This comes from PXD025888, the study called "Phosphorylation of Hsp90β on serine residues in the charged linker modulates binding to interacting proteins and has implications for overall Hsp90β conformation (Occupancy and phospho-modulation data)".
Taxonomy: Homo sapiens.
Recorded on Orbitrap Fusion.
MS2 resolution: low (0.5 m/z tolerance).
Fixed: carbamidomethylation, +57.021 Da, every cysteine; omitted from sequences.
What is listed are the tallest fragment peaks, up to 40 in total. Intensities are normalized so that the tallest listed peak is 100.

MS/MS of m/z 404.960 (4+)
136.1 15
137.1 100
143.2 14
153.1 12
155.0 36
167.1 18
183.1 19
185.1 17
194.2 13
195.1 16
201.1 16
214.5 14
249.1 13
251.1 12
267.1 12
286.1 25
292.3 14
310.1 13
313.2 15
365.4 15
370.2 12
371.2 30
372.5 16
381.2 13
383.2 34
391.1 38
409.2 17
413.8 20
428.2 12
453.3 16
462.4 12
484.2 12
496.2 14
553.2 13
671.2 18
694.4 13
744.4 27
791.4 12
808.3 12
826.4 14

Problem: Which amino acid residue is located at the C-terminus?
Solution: K = lysine.

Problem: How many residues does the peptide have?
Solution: 15 residues long.

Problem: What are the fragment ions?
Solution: [(137.1, "y1-H2O"), (155.0, "y1"), (194.2, "b2"), (286.1, "y2"), (313.2, "b3-H2O"), (383.2, "y3"), (391.1, "y11(3+)"), (413.8, "b8(2+)"), (428.2, "b4-H2O"), (453.3, "b9-H2O(2+)"), (462.4, "b9(2+)"), (484.2, "y4"), (671.2, "b7-H2O"), (694.4, "y6"), (791.4, "y7"), (808.3, "b8-H2O"), (826.4, "b8")]

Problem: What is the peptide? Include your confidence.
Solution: K(+8.01)GHDAGDHPPITPMK(+8.01)
How sure: very high

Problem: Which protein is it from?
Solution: DNA topoisomerase 3-beta-1 (TOP3B, O95985), residues 380 to 394.